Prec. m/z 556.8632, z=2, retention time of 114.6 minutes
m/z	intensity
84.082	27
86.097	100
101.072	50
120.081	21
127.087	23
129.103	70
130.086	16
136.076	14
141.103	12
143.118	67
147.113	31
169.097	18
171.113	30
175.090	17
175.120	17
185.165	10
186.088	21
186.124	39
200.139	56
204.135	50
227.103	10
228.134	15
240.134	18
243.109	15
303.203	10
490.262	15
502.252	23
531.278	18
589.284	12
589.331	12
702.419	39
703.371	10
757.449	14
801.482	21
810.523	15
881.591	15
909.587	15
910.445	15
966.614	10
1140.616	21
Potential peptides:
  RLIALVGSVGK	0.90
Mods: none
Monoisotopic mass: 1111.7077 Da
Mass error: +3.7 ppm
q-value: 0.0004
Precursor neutral mass: 1111.712 Da
Assignments:
84.082	27	imm K-NH3
86.097	100	imm L/I
101.072	50	none
120.081	21	none
127.087	23	none
129.103	70	y1-H2O
130.086	16	y1-NH3
136.076	14	none
141.103	12	none
143.118	67	none
147.113	31	y1
169.097	18	none
171.113	30	none
175.090	17	none
175.120	17	none
185.165	10	none
186.088	21	none
186.124	39	y2-H2O
200.139	56	none
204.135	50	y2
227.103	10	none
228.134	15	none
240.134	18	none
243.109	15	none
303.203	10	y3
490.262	15	none
502.252	23	none
531.278	18	none
589.284	12	none
589.331	12	none
702.419	39	none
703.371	10	none
757.449	14	none
801.482	21	none
810.523	15	b8
881.591	15	a9
909.587	15	b9
910.445	15	none
966.614	10	b10
1140.616	21	none

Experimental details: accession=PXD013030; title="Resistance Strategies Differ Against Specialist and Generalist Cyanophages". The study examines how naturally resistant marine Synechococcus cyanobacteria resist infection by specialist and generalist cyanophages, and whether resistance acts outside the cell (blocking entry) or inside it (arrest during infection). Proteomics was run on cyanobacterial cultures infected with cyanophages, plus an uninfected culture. The proteins had been digested by trypsin. The mass spectrometer used was Q Exactive, with HCD as the fragmentation method.